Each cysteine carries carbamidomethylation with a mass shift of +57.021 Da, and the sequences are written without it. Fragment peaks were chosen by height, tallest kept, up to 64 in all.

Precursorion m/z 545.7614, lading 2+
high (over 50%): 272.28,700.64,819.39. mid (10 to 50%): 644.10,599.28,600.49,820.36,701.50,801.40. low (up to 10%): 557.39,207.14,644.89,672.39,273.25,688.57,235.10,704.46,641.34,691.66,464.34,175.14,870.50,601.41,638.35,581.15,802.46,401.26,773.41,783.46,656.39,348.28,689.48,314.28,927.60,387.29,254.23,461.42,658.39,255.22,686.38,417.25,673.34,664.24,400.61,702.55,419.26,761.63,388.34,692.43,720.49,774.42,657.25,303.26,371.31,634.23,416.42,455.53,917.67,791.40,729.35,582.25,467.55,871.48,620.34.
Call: YGPTDGLDPR [0.99]
Elemental formula: C47H71N13O17; Theoretical neutral mass: 1089.5091 Da; Bonds covered: 8 of 9; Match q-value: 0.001; From protein: UVB-resistance protein (B9G79_06835, A0A1Z3N779); Order taken from the database: G6-L7
Fragment annotation: {"y1": 175.14, "y2": 272.28, "y3": 387.29, "b4-H2O": 401.26, "y9²⁺": 464.34, "y5": 557.39, "y6": 672.39, "y6 iso1": 673.34, "b7": 704.46, "y7": 773.41, "y7 iso1": 774.42, "b8-H2O": 801.40, "b8-H2O iso1": 802.46, "b8": 819.39, "b8 iso1": 820.36, "y8": 870.50, "y8 iso1": 871.48, "y9": 927.60}

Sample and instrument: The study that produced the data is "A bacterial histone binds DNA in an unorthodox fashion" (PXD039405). Sample details: organism: Bdellovibrio bacteriovorus; material: cells; extract: sucrose gradient top fraction (soluble cytosolic proteins); method: LTQ Orbitrap Velos, CID, 120 min stepped gradient. Enzyme: trypsin. Fragment ions were generated by CID. Low-resolution MS/MS; allow 0.5 m/z on fragment masses.